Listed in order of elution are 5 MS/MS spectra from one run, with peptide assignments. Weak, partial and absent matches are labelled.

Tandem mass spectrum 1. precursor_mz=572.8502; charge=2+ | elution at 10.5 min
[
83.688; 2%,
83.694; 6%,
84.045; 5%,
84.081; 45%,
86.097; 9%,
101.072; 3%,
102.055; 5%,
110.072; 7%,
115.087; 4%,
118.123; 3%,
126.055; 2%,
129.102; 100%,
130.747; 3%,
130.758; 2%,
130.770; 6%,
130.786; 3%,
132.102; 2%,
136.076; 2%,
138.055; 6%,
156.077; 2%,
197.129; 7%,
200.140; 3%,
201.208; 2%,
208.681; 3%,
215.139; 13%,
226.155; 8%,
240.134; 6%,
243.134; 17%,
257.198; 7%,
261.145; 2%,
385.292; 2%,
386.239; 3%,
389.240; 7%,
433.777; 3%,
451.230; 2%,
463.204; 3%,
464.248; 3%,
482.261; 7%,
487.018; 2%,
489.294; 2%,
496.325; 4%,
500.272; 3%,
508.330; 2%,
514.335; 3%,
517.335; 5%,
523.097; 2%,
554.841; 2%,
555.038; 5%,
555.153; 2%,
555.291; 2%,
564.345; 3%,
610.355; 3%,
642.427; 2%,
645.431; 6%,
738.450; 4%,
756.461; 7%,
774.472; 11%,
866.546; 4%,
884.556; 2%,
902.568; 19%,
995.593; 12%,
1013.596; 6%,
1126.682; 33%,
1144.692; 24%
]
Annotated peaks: 132.102 -> y1 +L | 261.145 -> y2 +E | 389.240 -> y3 +K | 517.335 -> y4 +K | 645.431 -> y5 +K | 774.472 -> y6 +E | 902.568 -> y7 +K | 508.330 -> y8++ +L | 243.134 -> b2 +EL | 500.272 -> b4 +KE | 756.461 -> b6 +KK | 884.556 -> b7 +K | 1013.596 -> b8 +E | 482.261 -> b4-H2O | 610.355 -> b5-H2O | 738.450 -> b6-H2O | 866.546 -> b7-H2O | 433.777 -> b7-H2O++ | 995.593 -> b8-H2O | 102.055 -> a1 | 215.139 -> a2 | 1144.692 -> precursor | 385.292 -> internal KKK | 386.239 -> internal KEK | 514.335 -> internal KEKK | 84.045 -> imm(E-H2O) | 84.081 -> imm(K-NH3) | 86.097 -> imm(L/I)
Potential peptides: {"ELKEKKKEL": "high, 99%"}
Residues whose order the peaks leave open: none

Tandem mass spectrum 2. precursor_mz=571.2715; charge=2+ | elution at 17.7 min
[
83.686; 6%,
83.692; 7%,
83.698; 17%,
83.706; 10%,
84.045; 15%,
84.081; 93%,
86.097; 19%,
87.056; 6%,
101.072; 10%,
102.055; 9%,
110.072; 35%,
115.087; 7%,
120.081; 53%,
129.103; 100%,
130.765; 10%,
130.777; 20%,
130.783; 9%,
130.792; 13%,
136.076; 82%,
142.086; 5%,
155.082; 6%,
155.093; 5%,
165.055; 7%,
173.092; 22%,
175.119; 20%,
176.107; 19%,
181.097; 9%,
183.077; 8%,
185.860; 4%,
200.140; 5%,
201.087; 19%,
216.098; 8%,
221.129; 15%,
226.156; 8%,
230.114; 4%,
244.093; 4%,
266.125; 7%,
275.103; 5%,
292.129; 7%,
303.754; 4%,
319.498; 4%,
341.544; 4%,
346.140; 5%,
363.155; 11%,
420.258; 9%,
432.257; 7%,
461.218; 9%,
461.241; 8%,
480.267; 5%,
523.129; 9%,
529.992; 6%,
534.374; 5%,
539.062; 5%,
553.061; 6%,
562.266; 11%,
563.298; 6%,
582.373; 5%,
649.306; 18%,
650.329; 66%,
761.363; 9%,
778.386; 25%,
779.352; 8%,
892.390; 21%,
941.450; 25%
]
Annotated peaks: 175.119 -> y1 +R | 432.257 -> y3 +KE | 563.298 -> y4 +M | 650.329 -> y5 +S | 778.386 -> y6 +Q | 941.450 -> y7 +Y | 201.087 -> b2 +EA | 761.363 -> y6-NH3 | 183.077 -> b2-H2O | 346.140 -> b3-H2O | 102.055 -> a1 | 173.092 -> a2 | 562.266 -> precursor-H2O++ | 84.045 -> imm(E-H2O) | 84.081 -> imm(K-NH3) | 101.072 -> imm(Q) | 136.076 -> imm(Y)
Potential peptides: {"EAYQSMKER": "high, 98%"}
Residues whose order the peaks leave open: E1-A2, K7-E8

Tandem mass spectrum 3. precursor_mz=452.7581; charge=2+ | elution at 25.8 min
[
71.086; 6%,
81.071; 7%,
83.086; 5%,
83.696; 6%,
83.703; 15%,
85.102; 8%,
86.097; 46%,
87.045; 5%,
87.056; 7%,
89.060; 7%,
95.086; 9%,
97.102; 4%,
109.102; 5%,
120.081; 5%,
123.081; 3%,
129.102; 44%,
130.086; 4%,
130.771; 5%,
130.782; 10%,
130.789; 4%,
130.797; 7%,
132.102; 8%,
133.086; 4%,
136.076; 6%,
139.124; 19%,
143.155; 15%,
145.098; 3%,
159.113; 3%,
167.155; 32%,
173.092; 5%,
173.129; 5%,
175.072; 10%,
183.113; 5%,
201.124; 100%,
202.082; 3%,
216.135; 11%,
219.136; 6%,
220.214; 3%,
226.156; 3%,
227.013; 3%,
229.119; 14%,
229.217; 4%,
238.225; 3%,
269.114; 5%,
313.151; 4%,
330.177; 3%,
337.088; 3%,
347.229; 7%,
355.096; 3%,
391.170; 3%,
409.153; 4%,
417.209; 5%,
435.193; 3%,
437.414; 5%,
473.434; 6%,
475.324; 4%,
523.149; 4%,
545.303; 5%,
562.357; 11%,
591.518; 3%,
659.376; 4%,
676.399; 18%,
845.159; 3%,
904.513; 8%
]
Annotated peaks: 132.102 -> y1 +L | 347.229 -> y3 +SK | 475.324 -> y4 +K | 562.357 -> y5 +S | 676.399 -> y6 +N | 229.119 -> b2 +DL | 659.376 -> y6-NH3 | 201.124 -> a2 | 904.513 -> precursor | 330.177 -> internal NSK | 417.209 -> internal NSKS | 86.097 -> imm(L/I) | 87.056 -> imm(N)
Potential peptides: {"DLNSKSKL": "low, 45%", "VENKSKIS": "low, 45%"}
The evidence is split between these peptides.

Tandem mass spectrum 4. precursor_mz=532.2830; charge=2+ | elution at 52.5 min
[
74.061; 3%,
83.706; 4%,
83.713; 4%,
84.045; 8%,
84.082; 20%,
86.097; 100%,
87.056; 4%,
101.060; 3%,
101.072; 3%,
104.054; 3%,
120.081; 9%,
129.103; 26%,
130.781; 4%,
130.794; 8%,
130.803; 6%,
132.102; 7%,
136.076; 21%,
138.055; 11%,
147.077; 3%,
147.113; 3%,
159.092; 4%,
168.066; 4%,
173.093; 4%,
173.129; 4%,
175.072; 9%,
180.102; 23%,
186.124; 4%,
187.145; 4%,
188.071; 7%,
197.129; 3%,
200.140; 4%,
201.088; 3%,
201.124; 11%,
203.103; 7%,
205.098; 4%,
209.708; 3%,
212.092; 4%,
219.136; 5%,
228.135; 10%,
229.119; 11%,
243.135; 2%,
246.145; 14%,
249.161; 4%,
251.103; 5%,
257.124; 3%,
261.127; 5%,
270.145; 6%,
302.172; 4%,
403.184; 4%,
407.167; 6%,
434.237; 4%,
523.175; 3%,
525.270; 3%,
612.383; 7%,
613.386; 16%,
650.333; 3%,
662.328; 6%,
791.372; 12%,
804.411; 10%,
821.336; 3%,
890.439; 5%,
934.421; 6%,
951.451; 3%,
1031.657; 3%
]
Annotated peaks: -
Potential peptides: no reliable match

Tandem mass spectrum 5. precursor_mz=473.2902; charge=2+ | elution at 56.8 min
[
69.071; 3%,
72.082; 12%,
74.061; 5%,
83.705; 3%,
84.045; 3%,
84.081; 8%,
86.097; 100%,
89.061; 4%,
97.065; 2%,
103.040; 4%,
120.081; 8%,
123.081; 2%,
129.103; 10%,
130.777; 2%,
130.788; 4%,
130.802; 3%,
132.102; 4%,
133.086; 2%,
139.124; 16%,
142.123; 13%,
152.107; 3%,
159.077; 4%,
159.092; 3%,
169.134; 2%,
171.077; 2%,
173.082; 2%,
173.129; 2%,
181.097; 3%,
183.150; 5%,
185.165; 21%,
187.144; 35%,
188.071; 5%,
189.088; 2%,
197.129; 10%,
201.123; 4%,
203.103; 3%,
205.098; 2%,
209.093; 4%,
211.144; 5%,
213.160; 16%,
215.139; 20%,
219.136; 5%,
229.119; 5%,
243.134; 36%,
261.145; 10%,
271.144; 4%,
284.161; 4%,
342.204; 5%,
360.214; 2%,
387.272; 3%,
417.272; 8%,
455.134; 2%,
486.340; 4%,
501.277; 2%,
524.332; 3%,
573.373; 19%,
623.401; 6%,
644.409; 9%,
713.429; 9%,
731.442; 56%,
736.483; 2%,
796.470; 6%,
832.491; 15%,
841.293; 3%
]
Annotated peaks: 387.272 -> y3 +RLV | 486.340 -> y4 +V | 573.373 -> y5 +S | 644.409 -> y6 +A | 731.442 -> y7 +S | 832.491 -> y8 +T | 215.139 -> b2 +IT | 213.160 -> y2-H2O | 713.429 -> y7-H2O | 197.129 -> b2-H2O | 284.161 -> b3-H2O | 187.144 -> a2 | 159.077 -> internal SA | 171.077 -> internal TS-H2O | 189.088 -> internal TS | 72.082 -> imm(V) | 74.061 -> imm(T) | 86.097 -> imm(L/I)
Potential peptides: {"ITSASVRLV": "high, 99%"}
Residues whose order the peaks leave open: R7-V9

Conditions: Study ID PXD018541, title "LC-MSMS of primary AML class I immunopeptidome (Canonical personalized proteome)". The specimen is from Homo sapiens. About 98 million thawed leukemic blasts were snap-frozen. MHC class I peptides were immunopurified and analysed by label-free LC-MS/MS on a Q Exactive HF, mostly in two technical replicates per sample. Recorded for this sample: material: leukemic blasts; clinical group: acute myeloid leukemia; extract: MHC class I peptides. The samples were not digested with a protease. Measured on Q Exactive HF.